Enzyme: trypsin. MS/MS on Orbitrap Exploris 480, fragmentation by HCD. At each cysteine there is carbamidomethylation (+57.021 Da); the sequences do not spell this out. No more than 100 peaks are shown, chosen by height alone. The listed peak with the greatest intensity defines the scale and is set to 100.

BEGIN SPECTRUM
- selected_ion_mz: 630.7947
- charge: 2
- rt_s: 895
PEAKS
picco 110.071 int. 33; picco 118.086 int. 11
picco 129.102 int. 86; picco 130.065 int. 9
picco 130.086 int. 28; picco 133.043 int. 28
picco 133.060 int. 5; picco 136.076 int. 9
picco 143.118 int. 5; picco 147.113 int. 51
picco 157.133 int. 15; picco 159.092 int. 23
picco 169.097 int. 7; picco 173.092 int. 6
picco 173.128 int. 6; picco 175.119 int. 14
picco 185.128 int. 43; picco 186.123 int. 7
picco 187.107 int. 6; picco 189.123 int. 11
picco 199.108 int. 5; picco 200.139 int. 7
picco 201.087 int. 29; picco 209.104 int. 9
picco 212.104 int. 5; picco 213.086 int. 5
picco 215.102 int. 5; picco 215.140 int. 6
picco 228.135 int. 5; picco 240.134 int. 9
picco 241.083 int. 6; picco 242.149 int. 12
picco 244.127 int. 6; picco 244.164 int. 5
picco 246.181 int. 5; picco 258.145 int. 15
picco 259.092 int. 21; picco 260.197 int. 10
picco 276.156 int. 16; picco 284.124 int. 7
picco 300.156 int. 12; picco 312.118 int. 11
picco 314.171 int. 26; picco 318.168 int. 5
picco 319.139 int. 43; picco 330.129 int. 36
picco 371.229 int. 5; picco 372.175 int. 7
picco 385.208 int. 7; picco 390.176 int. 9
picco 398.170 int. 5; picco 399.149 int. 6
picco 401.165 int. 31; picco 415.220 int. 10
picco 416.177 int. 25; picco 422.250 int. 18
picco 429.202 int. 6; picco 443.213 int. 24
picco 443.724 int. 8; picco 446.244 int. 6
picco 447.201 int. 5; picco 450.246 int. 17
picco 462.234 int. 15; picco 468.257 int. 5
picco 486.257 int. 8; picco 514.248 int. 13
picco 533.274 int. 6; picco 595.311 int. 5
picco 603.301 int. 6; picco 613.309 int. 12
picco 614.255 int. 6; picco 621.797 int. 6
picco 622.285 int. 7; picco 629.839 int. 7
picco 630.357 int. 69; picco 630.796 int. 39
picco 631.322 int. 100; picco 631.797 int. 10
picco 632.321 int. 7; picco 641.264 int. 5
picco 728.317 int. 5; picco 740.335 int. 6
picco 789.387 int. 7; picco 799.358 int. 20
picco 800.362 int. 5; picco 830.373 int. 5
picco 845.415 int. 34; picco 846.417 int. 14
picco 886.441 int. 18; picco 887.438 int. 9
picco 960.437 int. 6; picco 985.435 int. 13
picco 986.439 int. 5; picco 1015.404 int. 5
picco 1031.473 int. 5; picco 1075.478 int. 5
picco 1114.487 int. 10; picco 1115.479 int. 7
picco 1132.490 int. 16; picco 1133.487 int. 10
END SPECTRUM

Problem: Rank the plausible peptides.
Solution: KGDDPNTAWEK (0.99)

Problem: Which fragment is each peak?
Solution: y1 at 147.113; y2 at 276.156; y3 at 462.234; y4 at 533.274; y7 at 845.415; y8 at 960.437; y9 at 1075.478; y10 at 1132.490; b2 at 186.123; b4 at 416.177; b7 at 728.317; b8 at 799.358; b9 at 985.435; b10 at 1114.487; y1-18 at 129.102; y1-17 at 130.086; y2-18 at 258.145; b2-17 at 169.097; b3-17 at 284.124; b4-18 at 398.170; b4-17 at 399.149; prec-18(2+) at 621.797; prec-17(2+) at 622.285; prec(2+) at 630.796; immonium W at 159.092; b8 M+1 at 800.362; y7 M+1 at 846.417; b9 M+1 at 986.439; y10 M+1 at 1133.487

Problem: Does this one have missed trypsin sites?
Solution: Missed sites: 1, after K1.

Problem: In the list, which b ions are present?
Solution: b2, b4, b7, b8, b9 and b10.